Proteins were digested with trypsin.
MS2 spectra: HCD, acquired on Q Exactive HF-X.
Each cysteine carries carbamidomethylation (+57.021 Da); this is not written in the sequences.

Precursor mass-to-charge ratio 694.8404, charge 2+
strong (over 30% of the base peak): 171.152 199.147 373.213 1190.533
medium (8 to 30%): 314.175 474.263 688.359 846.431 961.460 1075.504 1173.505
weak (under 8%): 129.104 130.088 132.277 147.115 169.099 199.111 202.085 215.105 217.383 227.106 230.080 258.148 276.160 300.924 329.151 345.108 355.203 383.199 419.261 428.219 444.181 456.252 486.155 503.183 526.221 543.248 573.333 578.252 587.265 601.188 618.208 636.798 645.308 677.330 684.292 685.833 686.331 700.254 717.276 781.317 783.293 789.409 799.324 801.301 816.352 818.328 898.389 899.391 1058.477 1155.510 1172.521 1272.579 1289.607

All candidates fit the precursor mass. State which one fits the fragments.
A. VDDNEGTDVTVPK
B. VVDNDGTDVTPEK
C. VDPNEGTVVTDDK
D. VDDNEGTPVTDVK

B, which is VVDNDGTDVTPEK. Matched b and y ions stand at 5 for A, 18 for B, 4 for C and 5 for D.

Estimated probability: 99%
Fragment annotation: y1-H2O+ at 129.104, y1-NH3+ at 130.088, y1+ at 147.115, a2+ at 171.152, TP internal at 199.111, b2+ at 199.147, DN-CO internal at 202.085, VD internal at 215.105, PE internal at 227.106, DN internal at 230.080, y2-H2O+ at 258.148, y2+ at 276.160, b3+ at 314.175, VDN internal at 329.151, DND internal at 345.108, y3-H2O+ at 355.203, y3+ at 373.213, b4+ at 428.219, VDND internal at 444.181, y4-H2O+ at 456.252, y4+ at 474.263, b5-NH3+ at 526.221, b5+ at 543.248, y5+ at 573.333, y12++ at 645.308, b7-NH3+ at 684.292, p-H2O++ at 685.833, p-NH3++ at 686.331, y6+ at 688.359, y7+ at 789.409, b8-NH3+ at 799.324, b8+ at 816.352, y8+ at 846.431, b9-NH3+ at 898.389, y9+ at 961.460, y10-NH3+ at 1058.477, y10+ at 1075.504, y11-H2O+ at 1172.521, y11-NH3+ at 1173.505, y11+ at 1190.533, y12-NH3+ at 1272.579, y12+ at 1289.607